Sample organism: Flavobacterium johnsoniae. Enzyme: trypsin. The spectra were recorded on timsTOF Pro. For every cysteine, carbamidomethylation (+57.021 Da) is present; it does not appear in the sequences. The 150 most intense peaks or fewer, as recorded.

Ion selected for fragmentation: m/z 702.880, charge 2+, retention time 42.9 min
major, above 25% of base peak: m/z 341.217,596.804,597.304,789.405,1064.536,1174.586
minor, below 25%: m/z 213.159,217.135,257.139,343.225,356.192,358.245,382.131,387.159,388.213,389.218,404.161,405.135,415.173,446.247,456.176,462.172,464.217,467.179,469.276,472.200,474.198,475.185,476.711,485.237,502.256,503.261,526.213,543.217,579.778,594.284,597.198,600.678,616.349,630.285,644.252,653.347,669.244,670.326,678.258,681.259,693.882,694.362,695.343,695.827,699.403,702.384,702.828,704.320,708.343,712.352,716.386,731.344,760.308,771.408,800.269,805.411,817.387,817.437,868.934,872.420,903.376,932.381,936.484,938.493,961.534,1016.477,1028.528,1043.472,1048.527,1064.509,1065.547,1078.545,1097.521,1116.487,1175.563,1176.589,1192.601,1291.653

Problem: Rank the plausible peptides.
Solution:
#1 IVQQFSSLGGPGSK: 99%

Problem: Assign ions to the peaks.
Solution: y9 at 789.405 | y12-H2O at 1174.586 | y12^2 at 596.804 | y12^2 13C at 597.304 | y11 at 1064.536 | b3 at 341.217 | b5 at 616.349 | y6 at 502.256 | y12-NH3 at 1175.563 | precursor-H2O^2 at 693.882 | internal-VQQ at 356.192 | b2 at 213.159 | y10 at 936.484 | precursor-NH3^2 at 694.362 | y4 at 388.213 | internal-VQQF at 503.261 | b4 at 469.276 | y6-NH3 at 485.237 | y12 at 1192.601 | y9-H2O at 771.408 | y11 13C at 1065.547 | y13 at 1291.653

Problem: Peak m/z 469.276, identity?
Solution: m/z 469.276 is assigned as b4, that is, the first 4 residues (IVQQ), charge 1+.